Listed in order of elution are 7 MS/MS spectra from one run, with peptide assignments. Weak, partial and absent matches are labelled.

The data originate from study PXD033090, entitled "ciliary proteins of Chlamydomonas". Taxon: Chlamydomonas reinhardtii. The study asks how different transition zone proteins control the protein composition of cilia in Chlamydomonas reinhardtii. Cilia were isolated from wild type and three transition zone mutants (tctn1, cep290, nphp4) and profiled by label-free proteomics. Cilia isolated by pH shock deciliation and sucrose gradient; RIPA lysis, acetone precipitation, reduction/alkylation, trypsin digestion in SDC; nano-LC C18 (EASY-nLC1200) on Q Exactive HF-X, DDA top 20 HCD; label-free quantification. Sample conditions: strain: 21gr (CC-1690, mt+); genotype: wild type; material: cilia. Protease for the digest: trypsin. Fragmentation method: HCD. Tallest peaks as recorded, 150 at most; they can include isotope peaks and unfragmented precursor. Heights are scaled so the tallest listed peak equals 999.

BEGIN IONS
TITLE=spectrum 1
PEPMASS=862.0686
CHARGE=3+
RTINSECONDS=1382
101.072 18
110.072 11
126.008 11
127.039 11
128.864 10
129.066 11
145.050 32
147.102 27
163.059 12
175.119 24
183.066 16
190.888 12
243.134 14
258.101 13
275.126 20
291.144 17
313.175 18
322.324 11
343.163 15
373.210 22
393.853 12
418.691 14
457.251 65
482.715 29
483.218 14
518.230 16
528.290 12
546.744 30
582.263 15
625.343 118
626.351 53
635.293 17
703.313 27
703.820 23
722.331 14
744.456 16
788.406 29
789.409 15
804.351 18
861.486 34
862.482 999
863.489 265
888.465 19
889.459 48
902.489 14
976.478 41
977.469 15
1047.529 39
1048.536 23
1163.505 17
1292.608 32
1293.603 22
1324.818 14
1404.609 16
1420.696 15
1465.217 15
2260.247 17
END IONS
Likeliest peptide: HHSSSVSGGQAGAQGGMASTYPAPGAGR picked at isotope +1 (firm, 99%)
Matched intensity: 33% | Protein match: Uncharacterized protein (CHLRE_02g091900v5, A0A2K3E1D8) | Position in protein: 541-568 | Measured neutral mass: 2583.184 Da (M+1 peak)
Ion assignments: 175.119 [y1], 457.251 [y5], 528.290 [y6], 625.343 [y7], 313.175 [y7^2], 788.406 [y8], 889.459 [y9], 976.478 [y10], 1047.529 [y11], 1292.608 [y14], 275.126 [b2], 635.293 [b6], 722.331 [b7], 418.691 [b9^2], 482.715 [b10^2], 518.230 [b11^2], 546.744 [b12^2], 1163.505 [b13], 582.263 [b13^2], 703.313 [b16^2], 804.351 [b18^2], 129.066 [internal AG], 101.072 [imm(Q)], 110.072 [imm(H)], 483.218 [b10^2 M+1], 626.351 [y7 M+1], 703.820 [b16^2 M+1], 789.409 [y8 M+1], 1048.536 [y11 M+1], 1293.603 [y14 M+1]

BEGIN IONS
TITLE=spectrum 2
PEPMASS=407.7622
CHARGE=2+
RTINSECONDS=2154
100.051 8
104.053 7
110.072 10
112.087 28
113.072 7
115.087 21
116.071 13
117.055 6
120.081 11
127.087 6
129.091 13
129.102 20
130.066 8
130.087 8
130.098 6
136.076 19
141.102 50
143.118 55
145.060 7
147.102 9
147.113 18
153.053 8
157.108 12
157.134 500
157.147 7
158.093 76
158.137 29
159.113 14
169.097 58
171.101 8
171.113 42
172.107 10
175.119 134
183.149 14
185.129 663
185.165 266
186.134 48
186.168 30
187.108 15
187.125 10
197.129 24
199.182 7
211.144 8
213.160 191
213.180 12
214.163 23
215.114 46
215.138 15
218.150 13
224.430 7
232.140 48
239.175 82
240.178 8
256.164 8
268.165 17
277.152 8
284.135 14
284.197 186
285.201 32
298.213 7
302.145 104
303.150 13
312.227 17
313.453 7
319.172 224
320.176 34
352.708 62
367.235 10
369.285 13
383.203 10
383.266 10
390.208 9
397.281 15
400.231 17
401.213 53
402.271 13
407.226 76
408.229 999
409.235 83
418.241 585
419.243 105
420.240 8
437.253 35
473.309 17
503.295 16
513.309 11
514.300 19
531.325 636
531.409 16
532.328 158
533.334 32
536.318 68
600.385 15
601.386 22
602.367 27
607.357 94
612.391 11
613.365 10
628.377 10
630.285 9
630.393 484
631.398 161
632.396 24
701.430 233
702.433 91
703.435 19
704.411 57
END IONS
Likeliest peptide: LAVLVSGR (firm, 99%)
Matched intensity: 72% | Protein match: Flagellar associated protein (CHLRE_14g614850v5, A0A2K3CXH6) | Position in protein: 143-150 | Measured neutral mass: 813.510 Da
Ion assignments: 175.119 [y1], 232.140 [y2], 319.172 [y3], 418.241 [y4], 531.325 [y5], 630.393 [y6], 701.430 [y7], 185.129 [b2], 284.197 [b3], 397.281 [b4], 157.108 [y1-18], 158.093 [y1-17], 215.114 [y2-17], 302.145 [y3-17], 400.231 [y4-18], 401.213 [y4-17], 513.309 [y5-18], 514.300 [y5-17], 613.365 [y6-17], 157.134 [a2], 369.285 [a4], 143.118 [internal AV-28], 145.060 [internal SG], 159.113 [internal VS-28], 169.097 [internal VS-18], 171.113 [internal AV], 185.165 [internal VL-28], 187.108 [internal VS], 213.160 [internal VL], 312.227 [internal VLV], 383.266 [internal AVLV], 112.087 [imm(R-17)], 158.137 [a2 M+1], 186.134 [b2 M+1], 186.168 [internal VL-28 M+1], 214.163 [internal VL M+1], 285.201 [b3 M+1], 303.150 [y3-17 M+1], 320.176 [y3 M+1], 419.243 [y4 M+1], 532.328 [y5 M+1], 533.334 [y5 M+2], 631.398 [y6 M+1], 632.396 [y6 M+2], 702.433 [y7 M+1], 703.435 [y7 M+2]

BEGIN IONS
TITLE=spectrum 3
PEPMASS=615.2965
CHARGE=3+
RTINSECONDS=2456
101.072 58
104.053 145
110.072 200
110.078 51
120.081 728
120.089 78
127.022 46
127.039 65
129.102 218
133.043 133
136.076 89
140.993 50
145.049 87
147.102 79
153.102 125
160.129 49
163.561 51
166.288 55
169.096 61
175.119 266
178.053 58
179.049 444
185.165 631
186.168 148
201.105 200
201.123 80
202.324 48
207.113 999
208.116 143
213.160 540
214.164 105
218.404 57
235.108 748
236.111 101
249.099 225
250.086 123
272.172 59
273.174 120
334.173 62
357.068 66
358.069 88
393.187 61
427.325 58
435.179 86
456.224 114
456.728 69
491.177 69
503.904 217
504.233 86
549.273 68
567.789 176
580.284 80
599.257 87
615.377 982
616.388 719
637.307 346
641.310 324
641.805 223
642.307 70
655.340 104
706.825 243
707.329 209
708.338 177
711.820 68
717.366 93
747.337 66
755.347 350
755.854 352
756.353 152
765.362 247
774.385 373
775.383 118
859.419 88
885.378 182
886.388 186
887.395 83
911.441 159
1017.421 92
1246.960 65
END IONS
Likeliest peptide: SFVPMGQGQHGGGGSGGGLR picked at isotope +1 (good, 90%)
Matched intensity: 43% | Protein match: Uncharacterized protein (CHLRE_06g308000v5, A0A2K3DRH4) | Position in protein: 1966-1985 | Measured neutral mass: 1842.868 Da (M+1 peak)
Ion assignments: 175.119 [y1], 717.366 [y9], 774.385 [y10], 911.441 [y11], 456.224 [y11^2], 641.310 [y15^2], 706.825 [y16^2], 755.347 [y17^2], 503.904 [y17^3], 235.108 [b2], 334.173 [b3], 747.337 [b7], 207.113 [a2], 599.257 [internal PMGQGQ], 101.072 [imm(Q)], 104.053 [imm(M)], 110.072 [imm(H)], 120.081 [imm(F)], 208.116 [a2 M+1], 236.111 [b2 M+1], 456.728 [y11^2 M+1], 707.329 [y16^2 M+1], 755.854 [y17^2 M+1], 756.353 [y17^2 M+2], 775.383 [y10 M+1]

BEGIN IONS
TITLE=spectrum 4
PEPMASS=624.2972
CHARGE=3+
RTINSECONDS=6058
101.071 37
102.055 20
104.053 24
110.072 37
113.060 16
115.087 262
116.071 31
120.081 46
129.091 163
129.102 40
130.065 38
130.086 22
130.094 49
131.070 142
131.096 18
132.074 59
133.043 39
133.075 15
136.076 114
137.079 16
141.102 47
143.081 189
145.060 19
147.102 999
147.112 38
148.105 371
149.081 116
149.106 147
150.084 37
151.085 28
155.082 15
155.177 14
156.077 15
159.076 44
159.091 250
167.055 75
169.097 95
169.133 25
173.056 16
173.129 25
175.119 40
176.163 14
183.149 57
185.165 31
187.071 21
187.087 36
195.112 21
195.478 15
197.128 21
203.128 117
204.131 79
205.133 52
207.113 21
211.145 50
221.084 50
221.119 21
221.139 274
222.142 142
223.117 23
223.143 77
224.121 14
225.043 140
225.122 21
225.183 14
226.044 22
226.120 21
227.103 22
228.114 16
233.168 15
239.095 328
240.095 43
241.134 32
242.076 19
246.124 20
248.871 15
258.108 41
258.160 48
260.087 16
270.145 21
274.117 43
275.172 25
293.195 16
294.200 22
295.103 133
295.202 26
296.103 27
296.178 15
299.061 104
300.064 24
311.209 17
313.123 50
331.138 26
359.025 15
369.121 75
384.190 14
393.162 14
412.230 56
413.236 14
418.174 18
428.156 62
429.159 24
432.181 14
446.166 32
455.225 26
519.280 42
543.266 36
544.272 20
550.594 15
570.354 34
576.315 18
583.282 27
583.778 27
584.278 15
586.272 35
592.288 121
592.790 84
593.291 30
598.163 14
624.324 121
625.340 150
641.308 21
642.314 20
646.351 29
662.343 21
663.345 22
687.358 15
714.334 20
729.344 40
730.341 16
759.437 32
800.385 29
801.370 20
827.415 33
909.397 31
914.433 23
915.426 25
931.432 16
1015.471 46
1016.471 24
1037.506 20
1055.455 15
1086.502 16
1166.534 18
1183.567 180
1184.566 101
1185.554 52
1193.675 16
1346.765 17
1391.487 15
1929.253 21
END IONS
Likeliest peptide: AADGSWVPATNAWMHQK picked at isotope +1 (firm, 99%)
Matched intensity: 25% | Protein match: Uncharacterized protein (CHLRE_05g239200v5, A8J870) | Position in protein: 94-110 | Measured neutral mass: 1869.870 Da (M+1 peak)
Ion assignments: 147.112 [y1], 275.172 [y2], 412.230 [y3], 543.266 [y4], 729.344 [y5], 800.385 [y6], 914.433 [y7], 1015.471 [y8], 1086.502 [y9], 1183.567 [y10], 592.288 [y10^2], 143.081 [b2], 258.108 [b3], 129.102 [y1-18], 130.086 [y1-17], 1166.534 [y10-17], 583.282 [y10-18^2], 240.095 [b3-18], 115.087 [a2], 242.076 [internal DGS-18], 260.087 [internal DGS], 270.145 [internal PAT], 331.138 [internal GSW], 384.190 [internal PATN], 446.166 [internal DGSW], 455.225 [internal PATNA], 641.308 [internal PATNAW], 101.071 [imm(Q)], 104.053 [imm(M)], 110.072 [imm(H)], 159.091 [imm(W)], 413.236 [y3 M+1], 544.272 [y4 M+1], 592.790 [y10^2 M+1], 593.291 [y10^2 M+2], 642.314 [internal PATNAW M+1], 730.341 [y5 M+1], 1016.471 [y8 M+1], 1184.566 [y10 M+1]

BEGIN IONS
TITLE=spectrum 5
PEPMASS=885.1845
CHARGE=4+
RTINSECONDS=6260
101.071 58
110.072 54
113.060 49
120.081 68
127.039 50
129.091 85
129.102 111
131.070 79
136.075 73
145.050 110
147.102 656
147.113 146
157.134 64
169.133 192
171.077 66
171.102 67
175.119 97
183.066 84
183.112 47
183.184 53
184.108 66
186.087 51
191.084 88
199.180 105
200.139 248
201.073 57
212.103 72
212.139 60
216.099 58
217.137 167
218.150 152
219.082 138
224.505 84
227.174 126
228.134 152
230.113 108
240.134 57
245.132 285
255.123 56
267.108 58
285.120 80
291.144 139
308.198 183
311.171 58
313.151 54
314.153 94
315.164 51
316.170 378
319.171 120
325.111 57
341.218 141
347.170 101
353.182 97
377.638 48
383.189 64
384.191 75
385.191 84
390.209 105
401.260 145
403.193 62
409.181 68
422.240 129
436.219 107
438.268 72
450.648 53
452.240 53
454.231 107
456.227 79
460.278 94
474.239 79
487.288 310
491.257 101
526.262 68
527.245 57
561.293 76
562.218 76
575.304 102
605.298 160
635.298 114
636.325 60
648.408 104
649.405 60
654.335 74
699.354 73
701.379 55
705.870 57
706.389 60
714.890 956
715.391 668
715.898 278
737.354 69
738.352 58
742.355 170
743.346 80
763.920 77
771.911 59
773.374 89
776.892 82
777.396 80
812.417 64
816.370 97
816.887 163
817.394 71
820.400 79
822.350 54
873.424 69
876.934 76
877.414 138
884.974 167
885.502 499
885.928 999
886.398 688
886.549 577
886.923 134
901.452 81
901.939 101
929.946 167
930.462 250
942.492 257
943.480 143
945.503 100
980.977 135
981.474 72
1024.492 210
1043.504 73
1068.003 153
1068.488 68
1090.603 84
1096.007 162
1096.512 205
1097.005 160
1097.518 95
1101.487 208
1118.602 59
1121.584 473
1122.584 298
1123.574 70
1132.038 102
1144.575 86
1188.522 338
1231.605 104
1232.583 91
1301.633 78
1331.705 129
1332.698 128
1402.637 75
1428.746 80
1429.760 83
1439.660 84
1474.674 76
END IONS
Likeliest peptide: LMAISAATAAAGGSTAGSSTGGLSAN[Deamidated]QSTTSLHNTASGR picked at isotope +1 (fair, 70%); or LMAISAATAAAGGSTAGSSTGGLSANQ[Deamidated]STTSLHNTASGR picked at isotope +1 (speculative, 20%)
Protein match: Kinesin motor domain-containing protein (CHLRE_12g546100v5, A0A2K3D6I6) | Position in protein: 838-876 | Measured neutral mass: 3536.709 Da (M+1 peak)
Ion assignments, taking the likeliest candidate: 175.119 [y1], 319.171 [y3], 390.209 [y4], 491.257 [y5], 605.298 [y6], 742.355 [y7], 942.492 [y9], 1043.504 [y10], 1144.575 [y11], 1231.605 [y12], 1474.674 [y14], 773.374 [y15^2], 816.887 [y16^2], 873.424 [y17^2], 901.939 [y18^2], 930.462 [y19^2], 980.977 [y20^2], 1024.492 [y21^2], 1068.003 [y22^2], 1132.038 [y24^2], 245.132 [b2], 316.170 [b3], 474.239 [y5-17], 217.137 [a2], 186.087 [internal AGG], 212.103 [internal SAA-18], 216.099 [internal AGS], 228.134 [internal GGL], 230.113 [internal SAA], 315.164 [internal AATA], 101.071 [imm(Q)], 110.072 [imm(H)], 817.394 [y16^2 M+1], 981.474 [y20^2 M+1]

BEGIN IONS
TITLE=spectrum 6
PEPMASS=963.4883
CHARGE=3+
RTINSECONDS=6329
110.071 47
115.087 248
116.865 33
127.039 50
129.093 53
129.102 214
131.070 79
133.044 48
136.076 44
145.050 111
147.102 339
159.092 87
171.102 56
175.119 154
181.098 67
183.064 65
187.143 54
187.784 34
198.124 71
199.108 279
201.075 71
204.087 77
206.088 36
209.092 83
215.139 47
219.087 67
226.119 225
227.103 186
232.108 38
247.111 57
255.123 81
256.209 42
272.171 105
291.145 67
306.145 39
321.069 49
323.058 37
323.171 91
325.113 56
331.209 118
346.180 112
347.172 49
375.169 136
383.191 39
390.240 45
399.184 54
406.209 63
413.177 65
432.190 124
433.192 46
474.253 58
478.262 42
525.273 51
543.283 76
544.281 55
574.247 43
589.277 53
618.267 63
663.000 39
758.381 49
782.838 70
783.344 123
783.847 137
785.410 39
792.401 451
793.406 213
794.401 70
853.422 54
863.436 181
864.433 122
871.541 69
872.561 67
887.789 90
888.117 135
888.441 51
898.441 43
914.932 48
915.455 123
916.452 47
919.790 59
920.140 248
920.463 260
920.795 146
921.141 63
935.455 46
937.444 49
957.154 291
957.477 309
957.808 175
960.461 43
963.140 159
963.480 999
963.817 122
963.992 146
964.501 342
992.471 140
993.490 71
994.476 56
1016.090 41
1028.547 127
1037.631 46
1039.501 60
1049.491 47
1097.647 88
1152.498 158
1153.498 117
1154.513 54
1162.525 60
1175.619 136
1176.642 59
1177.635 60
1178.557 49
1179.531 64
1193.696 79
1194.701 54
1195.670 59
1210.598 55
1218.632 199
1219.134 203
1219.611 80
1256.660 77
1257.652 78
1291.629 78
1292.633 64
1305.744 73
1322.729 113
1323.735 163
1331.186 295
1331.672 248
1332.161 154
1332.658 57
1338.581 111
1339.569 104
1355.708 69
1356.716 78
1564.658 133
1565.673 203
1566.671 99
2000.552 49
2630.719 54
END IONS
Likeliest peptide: EPPQPPRPPVVKPEWC[Carbamidomethyl]EAPSAYAQR picked at isotope +2 (good, 90%)
Matched intensity: 29% | Protein match: EF-hand domain-containing protein (CHLRE_16g652400v5, A0A2K3CSY2) | Position in protein: 822-846 | Measured neutral mass: 2887.443 Da (M+2 peak)
Ion assignments: 175.119 [y1], 792.401 [y7], 863.436 [y8], 992.471 [y9], 1152.498 [y10], 1338.581 [y11], 1564.658 [y13], 782.838 [y13^2], 994.476 [y17^2], 919.790 [y24^3], 227.103 [b2], 1322.729 [b12], 937.444 [y16-17^2], 209.092 [b2-18], 306.145 [b3-18], 1176.642 [b11-18], 1177.635 [b11-17], 1305.744 [b12-17], 1039.501 [b18-17^2], 199.108 [a2], 957.154 [p-17^3], 323.171 [internal PPQ], 413.177 [internal PEW], 133.044 [imm(C(cam))], 136.076 [imm(Y)], 159.092 [imm(W)], 783.344 [y13^2 M+1], 783.847 [y13^2 M+2], 793.406 [y7 M+1], 864.433 [y8 M+1], 1153.498 [y10 M+1], 1323.735 [b12 M+1], 1565.673 [y13 M+1], 1566.671 [y13 M+2]

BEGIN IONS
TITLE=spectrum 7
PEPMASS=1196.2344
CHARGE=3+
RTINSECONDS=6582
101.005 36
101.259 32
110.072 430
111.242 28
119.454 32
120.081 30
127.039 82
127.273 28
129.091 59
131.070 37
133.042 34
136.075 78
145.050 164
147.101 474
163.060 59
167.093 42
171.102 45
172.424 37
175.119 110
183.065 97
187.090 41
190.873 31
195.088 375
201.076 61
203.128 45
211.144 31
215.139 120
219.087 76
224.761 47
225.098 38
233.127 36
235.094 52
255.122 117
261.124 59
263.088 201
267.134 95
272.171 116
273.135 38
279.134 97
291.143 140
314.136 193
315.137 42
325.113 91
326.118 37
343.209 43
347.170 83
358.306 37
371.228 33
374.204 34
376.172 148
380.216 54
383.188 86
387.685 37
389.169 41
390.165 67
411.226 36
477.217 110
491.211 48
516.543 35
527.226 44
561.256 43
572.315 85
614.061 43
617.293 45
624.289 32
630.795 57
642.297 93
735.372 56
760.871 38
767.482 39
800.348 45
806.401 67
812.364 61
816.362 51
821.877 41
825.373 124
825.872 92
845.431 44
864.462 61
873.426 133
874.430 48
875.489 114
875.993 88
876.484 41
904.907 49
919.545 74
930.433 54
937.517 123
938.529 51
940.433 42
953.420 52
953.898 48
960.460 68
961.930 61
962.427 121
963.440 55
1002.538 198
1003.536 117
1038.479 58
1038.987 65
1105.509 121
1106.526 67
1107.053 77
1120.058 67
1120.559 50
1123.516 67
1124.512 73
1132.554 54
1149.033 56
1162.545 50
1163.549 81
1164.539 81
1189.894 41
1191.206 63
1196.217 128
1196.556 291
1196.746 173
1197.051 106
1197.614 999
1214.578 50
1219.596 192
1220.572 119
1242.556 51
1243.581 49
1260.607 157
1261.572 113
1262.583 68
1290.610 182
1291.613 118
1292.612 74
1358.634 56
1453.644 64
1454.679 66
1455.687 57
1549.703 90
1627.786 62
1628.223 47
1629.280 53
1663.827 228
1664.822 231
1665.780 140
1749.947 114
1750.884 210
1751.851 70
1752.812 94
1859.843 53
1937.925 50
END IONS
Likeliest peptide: HGHGTAAAAVSYHPYEWSPLYAGC[Carbamidomethyl]PVAYGTAAPR picked at isotope +1 (firm, 99%)
Matched intensity: 39% | Protein match: Uncharacterized protein (CHLRE_03g212305v5, A0A2K3DZW8) | Position in protein: 605-638 | Measured neutral mass: 3585.681 Da (M+1 peak)
Ion assignments: 175.119 [y1], 272.171 [y2], 343.209 [y3], 572.315 [y6], 735.372 [y7], 806.401 [y8], 1002.538 [y10], 1162.545 [y11], 1219.596 [y12], 1290.610 [y13], 1663.827 [y16], 1750.884 [y17], 1163.549 [y21^2], 1627.786 [y31^2], 195.088 [b2], 389.169 [b4], 561.256 [b6], 387.685 [b9^2], 873.426 [b10], 960.460 [b11], 1123.516 [b12], 1260.607 [b13], 630.795 [b13^2], 825.373 [b16^2], 961.930 [b18^2], 1106.526 [y20-17^2], 314.136 [b3-18], 1105.509 [b12-18], 1242.556 [b13-18], 816.362 [b16-18^2], 167.093 [a2], 845.431 [a10], 1189.894 [p-18^3], 211.144 [internal PL], 233.127 [internal PY-28], 261.124 [internal PY], 374.204 [internal PLY], 390.165 [internal PYE], 527.226 [internal HPYE], 110.072 [imm(H)], 133.042 [imm(C(cam))], 136.075 [imm(Y)], 315.137 [b3-18 M+1], 825.872 [b16^2 M+1], 874.430 [b10 M+1], 962.427 [b18^2 M+1], 1003.536 [y10 M+1], 1124.512 [b12 M+1], 1291.613 [y13 M+1], 1292.612 [y13 M+2], 1664.822 [y16 M+1]